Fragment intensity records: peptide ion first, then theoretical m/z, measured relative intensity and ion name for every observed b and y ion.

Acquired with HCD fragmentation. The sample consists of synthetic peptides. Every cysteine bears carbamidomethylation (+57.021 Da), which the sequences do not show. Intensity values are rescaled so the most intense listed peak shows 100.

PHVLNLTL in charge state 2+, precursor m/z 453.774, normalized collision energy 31
[132.1019, 50] = y1
[233.1496, 48] = y2
[235.1190, 74] = b2
[281.1608, 14] = b5++
[334.1874, 26] = b3
[388.2267, 6] = b7++
[447.2714, 22] = b4
[561.3143, 100] = b5
[674.3984, 64] = b6
[775.4461, 9] = b7

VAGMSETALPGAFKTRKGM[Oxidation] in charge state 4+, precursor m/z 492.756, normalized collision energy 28
[166.0532, 2] = y1
[171.1128, 5] = b2
[228.1343, 2] = b3
[370.2026, 25] = y10+++
[407.8973, 2] = y11+++
[477.7631, 1] = y8++
[506.2738, 7] = y9++
[507.2708, 1] = y4
[554.8002, 100] = y10++
[575.2494, 1] = b6
[608.3185, 2] = y5
[611.3423, 10] = y11++
[646.8608, 8] = y12++
[676.2971, 2] = b7
[697.3846, 8] = y13++
[747.3342, 6] = b8
[761.9059, 3] = y14++
[805.4219, 6] = y15++

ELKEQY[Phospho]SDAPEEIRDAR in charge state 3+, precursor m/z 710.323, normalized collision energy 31
[175.1190, 8] = y1
[246.1561, 100] = y2
[315.6877, 12] = y5++
[361.1830, 3] = y3
[380.2090, 4] = y6++
[493.2567, 19] = y8++
[500.2715, 7] = b4
[528.7753, 89] = y9++
[586.2888, 4] = y10++
[629.8047, 15] = y11++
[751.3196, 26] = y12++
[806.8425, 29] = b13++
[815.3489, 9] = y13++
[871.3597, 42] = b6
[879.8702, 22] = y14++
[942.4066, 11] = b15++
[943.9177, 9] = y15++
[985.5061, 2] = y8
[1073.4187, 3] = b8